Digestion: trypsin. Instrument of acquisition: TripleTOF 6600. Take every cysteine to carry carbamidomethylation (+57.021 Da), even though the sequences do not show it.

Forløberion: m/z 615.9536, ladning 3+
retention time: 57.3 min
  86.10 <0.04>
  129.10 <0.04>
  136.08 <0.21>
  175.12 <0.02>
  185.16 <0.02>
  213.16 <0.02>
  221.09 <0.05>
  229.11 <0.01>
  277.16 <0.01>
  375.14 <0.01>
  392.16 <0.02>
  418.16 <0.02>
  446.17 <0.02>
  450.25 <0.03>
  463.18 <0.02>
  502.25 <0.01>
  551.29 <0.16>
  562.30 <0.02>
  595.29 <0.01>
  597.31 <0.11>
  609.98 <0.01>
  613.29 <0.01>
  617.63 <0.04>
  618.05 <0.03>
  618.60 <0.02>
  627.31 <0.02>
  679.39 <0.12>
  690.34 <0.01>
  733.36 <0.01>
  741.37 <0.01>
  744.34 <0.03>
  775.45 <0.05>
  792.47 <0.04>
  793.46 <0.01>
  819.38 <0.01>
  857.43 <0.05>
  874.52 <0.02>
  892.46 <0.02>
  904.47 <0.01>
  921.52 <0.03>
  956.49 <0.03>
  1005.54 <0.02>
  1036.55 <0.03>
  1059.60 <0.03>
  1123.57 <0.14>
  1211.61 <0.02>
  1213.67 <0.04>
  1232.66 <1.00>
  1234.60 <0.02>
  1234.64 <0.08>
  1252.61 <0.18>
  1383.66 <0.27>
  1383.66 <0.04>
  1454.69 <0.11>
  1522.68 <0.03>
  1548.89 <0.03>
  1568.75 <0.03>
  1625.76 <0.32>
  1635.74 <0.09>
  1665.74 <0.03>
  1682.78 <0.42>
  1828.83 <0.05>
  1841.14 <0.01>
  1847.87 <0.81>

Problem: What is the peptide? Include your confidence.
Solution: YGGNAMESDELKTGFAR
Certainty: high, 99%

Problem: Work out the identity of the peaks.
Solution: y1 (175.12); y4 (450.25); y5 (551.29); y6 (679.39); y7 (792.47); y8 (921.52); y9 (1036.55); y10 (1123.57); y11 (1252.61); y12 (1383.66); y13 (1454.69); y14 (1568.75); y15 (1625.76); y16 (1682.78); b2 (221.09); b4 (392.16); b5 (463.18); y7-NH3 (775.45); y11-H2O (1234.60); y16-NH3 (1665.74); b5-NH3 (446.17); imm. L/I (86.10); imm. Y (136.08)

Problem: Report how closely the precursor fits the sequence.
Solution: Calculated m/z 615.9527 implies an error of +1.4 ppm.

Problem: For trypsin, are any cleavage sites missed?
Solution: 1: after K12.

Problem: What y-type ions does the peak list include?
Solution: y1, y4, y5, y6, y7, y8, y9, y10, y11, y12, y13, y14, y15 and y16.

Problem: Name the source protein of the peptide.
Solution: Acetylglutamate kinase (argB, C3K475), residues 34 to 50.